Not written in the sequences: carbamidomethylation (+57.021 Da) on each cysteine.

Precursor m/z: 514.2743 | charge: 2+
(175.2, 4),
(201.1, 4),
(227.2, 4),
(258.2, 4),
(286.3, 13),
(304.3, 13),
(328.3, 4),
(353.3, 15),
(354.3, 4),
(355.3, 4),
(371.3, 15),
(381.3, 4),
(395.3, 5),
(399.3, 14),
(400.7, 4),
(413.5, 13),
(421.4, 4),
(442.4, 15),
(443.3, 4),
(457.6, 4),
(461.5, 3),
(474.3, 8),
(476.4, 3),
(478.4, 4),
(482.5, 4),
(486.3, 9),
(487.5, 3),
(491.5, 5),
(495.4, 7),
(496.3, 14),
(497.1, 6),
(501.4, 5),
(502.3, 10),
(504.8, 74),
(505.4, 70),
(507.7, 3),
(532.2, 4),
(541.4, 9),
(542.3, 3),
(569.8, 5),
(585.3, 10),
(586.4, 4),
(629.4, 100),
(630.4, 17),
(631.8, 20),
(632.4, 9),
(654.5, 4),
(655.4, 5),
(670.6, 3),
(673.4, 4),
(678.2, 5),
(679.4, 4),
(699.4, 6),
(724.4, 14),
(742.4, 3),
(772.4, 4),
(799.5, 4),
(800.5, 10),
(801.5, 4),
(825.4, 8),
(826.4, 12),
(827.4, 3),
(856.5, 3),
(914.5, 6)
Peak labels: 175.2 -> y1, 201.1 -> a2, 258.2 -> a3, 286.3 -> b3 or y2-18, 304.3 -> y2, 381.3 -> b4-18, 399.3 -> b4, 496.3 -> b5, 497.1 -> b5 isotope, 505.4 -> parent-18^2+, 629.4 -> y5, 630.4 -> y5 isotope, 724.4 -> b7, 742.4 -> y6, 799.5 -> y7, 914.5 -> y8
What it could be:
1. LN[+0.9840]GLPLDER - 95%
Formula: C44H74N12O16 | Calculated monoisotopic mass: 1026.5346 Da | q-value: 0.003 | Measured neutral mass: 1026.534 Da | Residues the ladder does not order: L6-D7

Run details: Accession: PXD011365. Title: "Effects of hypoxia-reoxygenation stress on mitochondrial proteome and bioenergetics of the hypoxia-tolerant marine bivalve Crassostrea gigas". The sample material stems from Magallana gigas. Experimental condition: material: gill mitochondria; extract: phosphoprotein-enriched mitochondrial proteins. Enzymatic digestion was performed using trypsin. Fragment ions were generated by CID. Fragment tolerance: 0.5 m/z.